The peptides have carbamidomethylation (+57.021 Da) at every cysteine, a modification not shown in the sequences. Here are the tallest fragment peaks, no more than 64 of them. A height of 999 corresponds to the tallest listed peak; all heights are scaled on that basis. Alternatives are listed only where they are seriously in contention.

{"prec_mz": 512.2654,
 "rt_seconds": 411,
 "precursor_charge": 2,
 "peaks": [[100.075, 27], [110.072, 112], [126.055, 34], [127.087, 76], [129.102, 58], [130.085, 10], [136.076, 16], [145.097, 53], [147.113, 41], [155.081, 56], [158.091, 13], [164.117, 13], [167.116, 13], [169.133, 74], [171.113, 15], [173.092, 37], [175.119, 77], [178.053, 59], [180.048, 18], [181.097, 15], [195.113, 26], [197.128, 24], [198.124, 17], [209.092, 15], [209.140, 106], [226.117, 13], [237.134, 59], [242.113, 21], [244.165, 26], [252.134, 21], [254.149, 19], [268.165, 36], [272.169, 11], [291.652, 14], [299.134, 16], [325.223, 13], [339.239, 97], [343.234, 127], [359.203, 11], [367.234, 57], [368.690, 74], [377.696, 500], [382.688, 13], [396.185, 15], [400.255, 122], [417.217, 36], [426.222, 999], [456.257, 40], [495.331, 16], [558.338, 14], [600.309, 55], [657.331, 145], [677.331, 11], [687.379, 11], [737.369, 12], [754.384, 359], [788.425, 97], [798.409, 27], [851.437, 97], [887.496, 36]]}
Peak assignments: 145.10 a2, 155.08 b2-H2O, 158.09 y1-NH3, 167.12 int(PP-CO), 173.09 b2, 175.12 y1, 195.11 int(PP), 242.11 int(PGS), 252.13 b3-H2O, 291.65 y6-H2O^2+, 299.13 int(PGSG), 359.20 y3, 368.69 y8-H2O^2+, 377.70 y8^2+, 396.19 int(PPGSG), 417.22 y9-H2O^2+, 426.22 y9^2+, 456.26 y4, 600.31 y6, 657.33 y7, 754.38 y8, 851.44 y9
Peptide: ATPPGSGPPSR
Probability correct: 0.99
Calculated mass: 1022.5145 Da
Precursor error: +1.7 ppm
Neutral mass: 1022.516 Da
Order not fixed by the main ion series: A1-T2, S6-G7, P9-S10

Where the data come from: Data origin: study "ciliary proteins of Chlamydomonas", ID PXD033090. In terms of species, the sample is from Chlamydomonas reinhardtii. The sample: strain: 21gr (CC-1690, mt+); genotype: wild type; material: cilia. Protease for the digest: trypsin. Tandem mass spectra were obtained on Q Exactive HF by means of HCD fragmentation.